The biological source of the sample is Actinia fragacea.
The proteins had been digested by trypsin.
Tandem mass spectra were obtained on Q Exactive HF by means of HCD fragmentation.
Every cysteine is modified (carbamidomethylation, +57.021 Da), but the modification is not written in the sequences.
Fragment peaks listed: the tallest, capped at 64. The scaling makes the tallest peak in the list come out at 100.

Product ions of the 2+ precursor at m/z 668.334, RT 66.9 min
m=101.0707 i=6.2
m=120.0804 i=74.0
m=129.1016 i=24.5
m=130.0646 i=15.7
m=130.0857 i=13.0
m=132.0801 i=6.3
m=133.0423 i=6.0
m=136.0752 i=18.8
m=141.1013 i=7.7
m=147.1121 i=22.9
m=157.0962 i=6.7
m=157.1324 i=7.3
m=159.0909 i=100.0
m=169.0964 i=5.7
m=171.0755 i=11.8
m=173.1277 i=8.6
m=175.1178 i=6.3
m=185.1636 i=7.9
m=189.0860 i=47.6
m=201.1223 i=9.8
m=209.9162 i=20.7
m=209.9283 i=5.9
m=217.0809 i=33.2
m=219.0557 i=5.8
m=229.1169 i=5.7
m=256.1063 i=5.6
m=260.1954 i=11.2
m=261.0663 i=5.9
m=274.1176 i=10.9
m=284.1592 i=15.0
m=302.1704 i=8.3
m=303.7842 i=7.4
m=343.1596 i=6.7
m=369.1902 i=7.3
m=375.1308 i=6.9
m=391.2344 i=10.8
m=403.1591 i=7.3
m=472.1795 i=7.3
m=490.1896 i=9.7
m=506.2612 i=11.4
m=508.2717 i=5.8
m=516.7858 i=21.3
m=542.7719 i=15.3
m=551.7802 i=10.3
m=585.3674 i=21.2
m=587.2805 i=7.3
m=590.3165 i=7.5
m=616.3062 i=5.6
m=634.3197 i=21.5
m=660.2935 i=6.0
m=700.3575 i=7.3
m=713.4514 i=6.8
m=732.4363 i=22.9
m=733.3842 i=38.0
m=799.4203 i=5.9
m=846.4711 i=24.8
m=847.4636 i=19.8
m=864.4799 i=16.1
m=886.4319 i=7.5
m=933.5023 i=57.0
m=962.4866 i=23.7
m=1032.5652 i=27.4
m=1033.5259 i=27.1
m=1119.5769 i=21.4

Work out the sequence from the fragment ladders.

With a charge of 2+, the precursor at m/z 668.334 amounts to 1334.653 Da as a neutral molecule.

Series: y; read from: C-terminus; start: water plus a proton (19.018):
y1 147.1121: +128.0943 = K
y2 260.1954: +113.0833 = L/I
y3 391.2344: +131.0390 = M
y4 506.2612: +115.0268 = D
y5 634.3197: +128.0585 = Q
y6 733.3842: +99.0645 = V
y7 846.4711: +113.0869 = L/I
y8 933.5023: +87.0312 = S
y9 1119.5769: +186.0746 = W
Spacing between the final y ion and MH+: 216.08 = a mass that would fit D + T, or E + S

Starting from a proton (1.007), the b series reads from the N-terminus:
b2 217.0809: +216.0736 = a mass that would fit D + T, or E + S
b3 403.1591: +186.0782 = W
b4 490.1896: +87.0305 = S

The steps fix {216.0736}WSLVQDMLK, where a mass stands for residues that they leave open. Mass does not tell L from I, so L stands for either.

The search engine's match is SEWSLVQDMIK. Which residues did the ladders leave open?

216.0736 = SE (calculated 216.075)
Peptide mass: 1334.654 Da (calculated).

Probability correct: 0.99
Annotated peaks: imm. Q 101.0707, y1-18 129.1016, y1-17 130.0857, y1 147.1121, imm. W 159.0909, internal SL-28 173.1277, a2 189.0860, internal SL 201.1223, b2 217.0809, internal WS-18 256.1063, y2 260.1954, internal WS 274.1176, internal VQD 343.1596, internal QDM 375.1308, y3 391.2344, b3 403.1591, b4-18 472.1795, b4 490.1896, y4 506.2612, y9-17^2+ 551.7802, y5-18 616.3062, y5 634.3197, y6 733.3842, y7 846.4711, y8 933.5023, y9 1119.5769